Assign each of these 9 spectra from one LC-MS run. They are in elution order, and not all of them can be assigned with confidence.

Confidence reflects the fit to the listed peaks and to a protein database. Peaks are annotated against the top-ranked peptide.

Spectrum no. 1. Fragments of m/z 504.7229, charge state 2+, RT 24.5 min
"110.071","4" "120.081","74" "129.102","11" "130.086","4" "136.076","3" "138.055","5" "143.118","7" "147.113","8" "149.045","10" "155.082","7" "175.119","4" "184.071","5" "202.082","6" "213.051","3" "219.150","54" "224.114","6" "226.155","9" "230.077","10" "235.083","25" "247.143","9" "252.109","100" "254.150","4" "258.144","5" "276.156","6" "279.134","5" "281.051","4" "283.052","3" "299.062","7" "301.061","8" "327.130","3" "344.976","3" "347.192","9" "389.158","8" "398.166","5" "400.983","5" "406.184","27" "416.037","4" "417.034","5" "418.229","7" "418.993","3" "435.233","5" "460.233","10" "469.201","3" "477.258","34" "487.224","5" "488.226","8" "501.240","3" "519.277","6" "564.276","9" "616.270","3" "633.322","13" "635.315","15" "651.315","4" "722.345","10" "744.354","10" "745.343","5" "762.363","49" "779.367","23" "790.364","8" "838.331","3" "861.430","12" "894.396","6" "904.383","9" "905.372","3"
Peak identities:
mz,ion
279.134,y2
435.233,y3
564.276,y4
635.315,y5
722.345,y6
779.367,y7
894.396,y8
230.077,b2
213.051,b2-NH3
202.082,a2
136.076,Imm-Y
Candidates, best first:
* NDGSAERPY	90%
Elemental formula: C41H61N13O17
Theoretical neutral mass: 1007.4308 Da
Intensity explained: 13%
Termini: one end was not made by the enzyme
Order not shown by the fragments: P8-Y9

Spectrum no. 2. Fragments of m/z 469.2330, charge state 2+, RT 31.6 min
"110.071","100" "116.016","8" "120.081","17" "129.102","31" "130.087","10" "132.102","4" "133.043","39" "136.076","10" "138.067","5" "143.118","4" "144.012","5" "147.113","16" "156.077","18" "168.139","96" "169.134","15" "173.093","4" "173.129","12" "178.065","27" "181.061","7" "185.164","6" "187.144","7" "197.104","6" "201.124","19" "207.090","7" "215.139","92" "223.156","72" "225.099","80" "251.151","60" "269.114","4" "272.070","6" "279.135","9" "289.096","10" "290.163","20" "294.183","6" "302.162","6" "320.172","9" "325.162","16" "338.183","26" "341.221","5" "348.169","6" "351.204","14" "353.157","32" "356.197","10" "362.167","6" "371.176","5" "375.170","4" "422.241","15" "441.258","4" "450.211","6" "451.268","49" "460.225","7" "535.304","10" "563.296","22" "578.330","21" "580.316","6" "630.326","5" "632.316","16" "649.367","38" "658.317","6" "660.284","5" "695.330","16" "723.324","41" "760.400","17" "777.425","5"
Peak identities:
mz,ion
147.113,y1
294.183,y2
351.204,y3
422.241,y4
578.330,y6
649.367,y7
777.425,y8
289.096,b2
129.102,y1-H2O
130.087,y1-NH3
760.400,y8-NH3
272.070,b2-NH3
133.043,a1
460.225,p-H2O++
120.081,Imm-F
Candidates, best first:
* C[Carbamidomethyl]QAGVAGFK	99%
Elemental formula: C40H64N12O12S
Theoretical neutral mass: 936.4487 Da
Intensity explained: 20%
Termini: one end was not made by the enzyme
Order not shown by the fragments: G4-V5

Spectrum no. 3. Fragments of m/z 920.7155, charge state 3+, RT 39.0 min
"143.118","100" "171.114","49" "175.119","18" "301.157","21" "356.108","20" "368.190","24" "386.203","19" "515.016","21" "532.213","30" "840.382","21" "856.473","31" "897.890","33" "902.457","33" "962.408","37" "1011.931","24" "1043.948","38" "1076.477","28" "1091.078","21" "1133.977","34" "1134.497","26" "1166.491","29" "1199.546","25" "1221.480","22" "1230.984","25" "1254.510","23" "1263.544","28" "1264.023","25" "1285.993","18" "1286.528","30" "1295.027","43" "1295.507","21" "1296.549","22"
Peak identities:
mz,ion
175.119,y1
840.382,y13++
897.890,y14++
962.408,y15++
1043.948,y16++
1295.027,y20++
171.114,b2
1221.480,y19-H2O++
1285.993,y20-H2O++
1286.528,y20-NH3++
143.118,a2
Candidates, best first:
* AVEEDEYEDM[Oxidation]TNENEEDEQIRR selected as M+1	90%
Elemental formula: C109H167N31O51S
Theoretical neutral mass: 2758.1148 Da
Intensity explained: 43%
Order not shown by the fragments: A1-V2, E3-E6, M10-R21

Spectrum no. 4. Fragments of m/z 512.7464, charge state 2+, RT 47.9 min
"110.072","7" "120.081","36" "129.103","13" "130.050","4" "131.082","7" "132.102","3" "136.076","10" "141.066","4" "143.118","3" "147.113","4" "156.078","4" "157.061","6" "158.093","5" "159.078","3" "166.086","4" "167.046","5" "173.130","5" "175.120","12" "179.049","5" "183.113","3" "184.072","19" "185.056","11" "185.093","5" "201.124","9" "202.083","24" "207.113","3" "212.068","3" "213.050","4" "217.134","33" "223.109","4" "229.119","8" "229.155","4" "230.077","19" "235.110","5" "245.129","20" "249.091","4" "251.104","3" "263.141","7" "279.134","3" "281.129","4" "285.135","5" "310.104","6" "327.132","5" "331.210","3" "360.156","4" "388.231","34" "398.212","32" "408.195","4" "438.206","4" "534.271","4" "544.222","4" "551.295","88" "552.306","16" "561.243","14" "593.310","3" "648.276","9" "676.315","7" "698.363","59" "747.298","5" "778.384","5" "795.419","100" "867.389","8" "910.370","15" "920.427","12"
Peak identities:
mz,ion
175.120,y1
331.210,y3
388.231,y4
551.295,y5
698.363,y6
795.419,y7
398.212,y7++
230.077,b2
327.132,b3
158.093,y1-NH3
534.271,y5-NH3
778.384,y7-NH3
212.068,b2-H2O
213.050,b2-NH3
310.104,b3-NH3
202.083,a2
217.134,int. PF-CO
245.129,int. PF
360.156,int. DPF
408.195,int. PFY
120.081,Imm-F
136.076,Imm-Y
Candidates, best first:
* NDPFYGGVR	99%
Elemental formula: C46H65N13O14
Theoretical neutral mass: 1023.4774 Da
Intensity explained: 65%
Termini: one end was not made by the enzyme
Order not shown by the fragments: N1-D2, G7-V8

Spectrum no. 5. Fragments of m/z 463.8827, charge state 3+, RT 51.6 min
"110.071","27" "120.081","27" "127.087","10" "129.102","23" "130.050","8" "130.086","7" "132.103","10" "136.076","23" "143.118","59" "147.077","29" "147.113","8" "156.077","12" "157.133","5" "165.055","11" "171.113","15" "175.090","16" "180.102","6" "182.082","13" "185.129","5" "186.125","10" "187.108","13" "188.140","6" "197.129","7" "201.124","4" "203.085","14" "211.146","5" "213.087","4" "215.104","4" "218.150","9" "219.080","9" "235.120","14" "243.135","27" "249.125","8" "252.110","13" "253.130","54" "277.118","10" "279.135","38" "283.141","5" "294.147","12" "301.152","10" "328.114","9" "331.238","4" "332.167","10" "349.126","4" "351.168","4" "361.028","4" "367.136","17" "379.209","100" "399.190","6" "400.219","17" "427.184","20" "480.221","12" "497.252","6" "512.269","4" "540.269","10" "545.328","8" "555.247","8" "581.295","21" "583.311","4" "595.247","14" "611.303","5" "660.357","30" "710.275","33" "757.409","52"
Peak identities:
mz,ion
182.082,y1
581.295,y5
252.110,b2
367.136,b3
480.221,b4
595.247,b5
710.275,b6
555.247,b10++
332.167,y6-NH3++
349.126,b3-H2O
110.071,Imm-H
136.076,Imm-Y
Candidates, best first:
* HNDLDDVGKDVY	99%
Elemental formula: C59H88N16O23
Theoretical neutral mass: 1388.6208 Da
Intensity explained: 20%
Termini: one end was not made by the enzyme
Order not shown by the fragments: H1-N2, G8-D10

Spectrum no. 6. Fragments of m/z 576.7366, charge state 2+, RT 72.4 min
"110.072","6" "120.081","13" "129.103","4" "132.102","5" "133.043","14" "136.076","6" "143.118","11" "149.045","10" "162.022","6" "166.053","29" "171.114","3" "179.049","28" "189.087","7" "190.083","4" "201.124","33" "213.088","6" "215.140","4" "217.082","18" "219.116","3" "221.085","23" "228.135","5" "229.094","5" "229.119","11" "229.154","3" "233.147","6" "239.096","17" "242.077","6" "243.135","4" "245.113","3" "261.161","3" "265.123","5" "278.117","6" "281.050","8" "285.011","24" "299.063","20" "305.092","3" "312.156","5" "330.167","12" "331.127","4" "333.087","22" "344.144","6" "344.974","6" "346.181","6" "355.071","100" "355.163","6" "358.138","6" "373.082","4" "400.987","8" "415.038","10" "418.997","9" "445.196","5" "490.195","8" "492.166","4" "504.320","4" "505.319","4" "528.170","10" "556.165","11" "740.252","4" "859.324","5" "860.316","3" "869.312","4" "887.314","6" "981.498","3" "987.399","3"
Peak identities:
mz,ion
179.049,y1
278.117,y2
490.195,y4
229.094,b2
358.138,b3
120.081,Imm-F
133.043,Imm-C(cam)
Candidates, best first:
* NNEFGTPDVC[Carbamidomethyl]	75%

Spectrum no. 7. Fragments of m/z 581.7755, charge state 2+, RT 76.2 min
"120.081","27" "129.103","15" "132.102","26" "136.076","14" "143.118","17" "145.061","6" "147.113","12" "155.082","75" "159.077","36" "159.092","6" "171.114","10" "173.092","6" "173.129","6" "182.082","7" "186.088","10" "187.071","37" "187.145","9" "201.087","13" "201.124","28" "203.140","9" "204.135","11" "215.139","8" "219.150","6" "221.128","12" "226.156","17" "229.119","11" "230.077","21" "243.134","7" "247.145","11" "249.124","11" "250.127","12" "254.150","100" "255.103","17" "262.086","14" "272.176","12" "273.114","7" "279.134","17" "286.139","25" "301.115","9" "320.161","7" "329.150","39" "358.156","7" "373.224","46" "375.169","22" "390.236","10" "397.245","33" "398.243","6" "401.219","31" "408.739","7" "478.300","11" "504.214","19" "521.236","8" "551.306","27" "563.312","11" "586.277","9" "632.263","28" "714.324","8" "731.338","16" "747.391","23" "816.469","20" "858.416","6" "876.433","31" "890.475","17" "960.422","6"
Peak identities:
mz,ion
132.102,y1
203.140,y2
262.086,b2
375.169,b3
504.214,b4
632.263,b5
731.338,b6
960.422,b8
714.324,b6-NH3
Candidates, best first:
* M[Oxidation]NLEQVNDAI	90%
Elemental formula: C47H79N13O19S
Theoretical neutral mass: 1161.5336 Da
Intensity explained: 13%
Termini: one end was not made by the enzyme
Order not shown by the fragments: M1-N2, N7-D8

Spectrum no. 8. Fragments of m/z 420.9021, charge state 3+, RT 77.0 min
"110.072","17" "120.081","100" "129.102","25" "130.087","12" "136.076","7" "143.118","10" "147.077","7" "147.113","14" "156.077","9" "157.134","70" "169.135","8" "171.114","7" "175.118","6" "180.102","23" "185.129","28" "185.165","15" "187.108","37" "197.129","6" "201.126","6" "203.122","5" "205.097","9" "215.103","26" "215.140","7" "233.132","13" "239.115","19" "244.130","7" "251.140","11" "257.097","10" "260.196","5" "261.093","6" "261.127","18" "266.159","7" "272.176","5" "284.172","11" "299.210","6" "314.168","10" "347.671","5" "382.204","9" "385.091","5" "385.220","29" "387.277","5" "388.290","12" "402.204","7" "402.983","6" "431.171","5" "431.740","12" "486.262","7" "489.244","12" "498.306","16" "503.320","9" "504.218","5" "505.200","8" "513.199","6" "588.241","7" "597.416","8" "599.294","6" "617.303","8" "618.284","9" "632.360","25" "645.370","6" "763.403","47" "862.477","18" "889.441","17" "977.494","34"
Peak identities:
mz,ion
147.113,y1
260.196,y2
388.290,y3
503.320,y4
632.360,y5
763.403,y6
382.204,y6++
862.477,y7
431.740,y7++
977.494,y8
489.244,y8++
185.129,b2
129.102,y1-H2O
130.087,y1-NH3
157.134,a2
Candidates, best first:
* ALVDVMEDKLK	99%
Elemental formula: C55H97N13O18S
Theoretical neutral mass: 1259.6795 Da
Intensity explained: 36%
Termini: one end was not made by the enzyme
Order not shown by the fragments: A1-L2

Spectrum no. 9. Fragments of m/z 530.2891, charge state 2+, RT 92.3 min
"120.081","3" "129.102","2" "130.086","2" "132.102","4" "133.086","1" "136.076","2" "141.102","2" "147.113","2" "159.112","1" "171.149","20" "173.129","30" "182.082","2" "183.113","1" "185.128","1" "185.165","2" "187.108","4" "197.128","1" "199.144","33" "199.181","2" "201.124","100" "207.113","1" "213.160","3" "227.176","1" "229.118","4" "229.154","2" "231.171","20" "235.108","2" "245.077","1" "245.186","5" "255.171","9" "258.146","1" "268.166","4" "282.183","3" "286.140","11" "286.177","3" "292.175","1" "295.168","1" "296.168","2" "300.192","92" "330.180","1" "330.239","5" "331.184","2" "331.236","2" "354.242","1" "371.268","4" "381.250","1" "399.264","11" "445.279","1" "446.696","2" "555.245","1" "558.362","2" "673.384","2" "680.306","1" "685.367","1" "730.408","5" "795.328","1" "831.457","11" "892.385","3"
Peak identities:
mz,ion
147.113,y1
331.236,y3
445.279,y4
558.362,y5
673.384,y6
730.408,y7
831.457,y8
229.118,b2
129.102,y1-H2O
130.086,y1-NH3
201.124,a2
286.140,int. GDL
Candidates, best first:
* DLTGDLNALK	95%
Elemental formula: C45H78N12O17
Theoretical neutral mass: 1058.5608 Da
Intensity explained: 32%
Termini: one end was not made by the enzyme
Order not shown by the fragments: D1-L2, A8-L9

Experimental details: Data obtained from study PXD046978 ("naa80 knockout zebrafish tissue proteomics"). The biological material was derived from Danio rerio. Conditions of this sample: material: gut; genotype: wild type. The digest was prepared with trypsin. Which instrument and fragmentation? Orbitrap Exploris 480 and HCD.